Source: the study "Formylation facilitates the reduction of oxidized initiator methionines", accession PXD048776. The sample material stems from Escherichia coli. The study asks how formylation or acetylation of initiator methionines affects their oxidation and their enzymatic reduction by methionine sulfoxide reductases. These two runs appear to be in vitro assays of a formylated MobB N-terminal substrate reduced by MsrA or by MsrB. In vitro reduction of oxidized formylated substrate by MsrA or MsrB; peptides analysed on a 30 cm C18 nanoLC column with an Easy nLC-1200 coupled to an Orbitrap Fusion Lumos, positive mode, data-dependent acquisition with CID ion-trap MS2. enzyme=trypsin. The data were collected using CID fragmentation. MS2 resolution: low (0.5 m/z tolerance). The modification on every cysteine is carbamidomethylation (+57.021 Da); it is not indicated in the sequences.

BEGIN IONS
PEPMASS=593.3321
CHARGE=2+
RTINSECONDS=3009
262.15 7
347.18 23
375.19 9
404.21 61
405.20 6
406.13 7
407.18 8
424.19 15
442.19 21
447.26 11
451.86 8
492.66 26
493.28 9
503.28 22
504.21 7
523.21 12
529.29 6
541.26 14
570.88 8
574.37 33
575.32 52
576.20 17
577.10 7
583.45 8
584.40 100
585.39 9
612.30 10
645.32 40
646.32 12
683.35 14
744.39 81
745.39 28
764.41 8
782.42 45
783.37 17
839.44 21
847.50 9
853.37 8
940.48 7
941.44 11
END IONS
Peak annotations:
  347.18 y3
  404.21 y4
  503.28 y5
  574.37 y6
  645.32 y7
  744.39 y8
  442.19 b5
  541.26 b6
  612.30 b7
  683.35 b8
  782.42 b9
  839.44 b10
  940.48 b11
  424.19 b5-H2O
  523.21 b6-H2O
  764.41 b9-H2O
  584.40 precursor-H2O(2+)
  405.20 y4 13C
  504.21 y5 13C
  646.32 y7 13C
  745.39 y8 13C
  783.37 b9 13C
Plausible peptides:
* GPSSIVAAVGTAR	99%
Precursor error: -1.4 ppm
Intensity explained: 73%
Cleavages seen: 7 of 12
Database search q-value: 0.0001
Organism: Escherichia coli
Residues the ladder does not order: G1-I5, A12-R13